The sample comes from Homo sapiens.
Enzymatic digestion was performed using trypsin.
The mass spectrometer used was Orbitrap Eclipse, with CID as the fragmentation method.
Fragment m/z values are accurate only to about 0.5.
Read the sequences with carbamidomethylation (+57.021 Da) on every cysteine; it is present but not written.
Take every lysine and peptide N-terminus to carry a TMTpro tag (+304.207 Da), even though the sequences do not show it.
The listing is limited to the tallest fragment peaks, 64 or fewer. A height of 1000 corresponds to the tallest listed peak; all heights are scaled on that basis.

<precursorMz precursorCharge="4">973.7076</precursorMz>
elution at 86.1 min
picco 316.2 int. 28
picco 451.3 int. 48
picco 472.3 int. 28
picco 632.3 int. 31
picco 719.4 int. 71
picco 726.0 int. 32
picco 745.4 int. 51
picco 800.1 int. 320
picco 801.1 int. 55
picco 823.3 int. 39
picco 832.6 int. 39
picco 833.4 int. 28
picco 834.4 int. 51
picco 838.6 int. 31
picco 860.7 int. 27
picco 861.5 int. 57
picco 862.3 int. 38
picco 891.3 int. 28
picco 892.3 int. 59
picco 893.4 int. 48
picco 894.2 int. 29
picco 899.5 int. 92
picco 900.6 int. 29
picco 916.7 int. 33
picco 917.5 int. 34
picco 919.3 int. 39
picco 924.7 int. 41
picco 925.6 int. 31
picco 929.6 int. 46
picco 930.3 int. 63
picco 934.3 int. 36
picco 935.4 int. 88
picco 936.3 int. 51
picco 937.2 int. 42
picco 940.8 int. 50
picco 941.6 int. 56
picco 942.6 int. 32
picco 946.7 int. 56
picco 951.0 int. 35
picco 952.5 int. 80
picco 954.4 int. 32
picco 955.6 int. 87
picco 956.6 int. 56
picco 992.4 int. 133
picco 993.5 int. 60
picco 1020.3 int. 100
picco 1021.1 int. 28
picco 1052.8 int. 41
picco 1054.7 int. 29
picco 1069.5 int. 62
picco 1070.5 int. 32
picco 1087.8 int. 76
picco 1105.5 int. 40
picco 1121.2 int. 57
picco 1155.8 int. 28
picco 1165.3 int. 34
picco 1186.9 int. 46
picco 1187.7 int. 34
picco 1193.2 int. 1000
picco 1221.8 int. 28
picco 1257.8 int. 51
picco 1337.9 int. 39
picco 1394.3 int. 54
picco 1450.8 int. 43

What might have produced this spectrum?
EEMEMDPKPDLDSDSWCLLGTDSCRPSL
P(correct): 99%
Other possibilities: none found

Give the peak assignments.
316.2 y3, 472.3 y4, 632.3 y5, 719.4 y6, 800.1 b8²⁺, 823.3 b4, 834.4 y7, 917.5 y8-H2O, 935.4 y8, 936.3 y8 isotope, 954.4 b5, 992.4 y9, 993.5 y9 isotope, 1020.3 b12²⁺, 1069.5 b6, 1070.5 b6 isotope, 1105.5 y10, 1121.2 b14²⁺, 1193.2 b25³⁺, 1394.3 b18²⁺, 1450.8 b19²⁺

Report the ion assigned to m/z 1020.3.
That's b12²⁺ at m/z 1020.3, in other words the first 12 residues (EEMEMDPKPDLD), charge 2+.